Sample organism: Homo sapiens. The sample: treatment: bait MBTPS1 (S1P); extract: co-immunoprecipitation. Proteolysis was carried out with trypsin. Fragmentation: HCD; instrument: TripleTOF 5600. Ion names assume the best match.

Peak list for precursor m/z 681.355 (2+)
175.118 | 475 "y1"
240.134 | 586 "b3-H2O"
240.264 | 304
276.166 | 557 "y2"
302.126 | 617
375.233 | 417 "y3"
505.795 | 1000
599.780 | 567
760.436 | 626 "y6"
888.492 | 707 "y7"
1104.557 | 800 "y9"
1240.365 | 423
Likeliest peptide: GSLSEQQEKVTR
Conf.: secure
Modifications: none
Calculated monoisotopic mass: 1360.6947 Da
Explained intensity: 59%
Cleavages seen: 6 of 11
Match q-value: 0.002
Order taken from the database: G1-L3, S4-E5, Q7-K9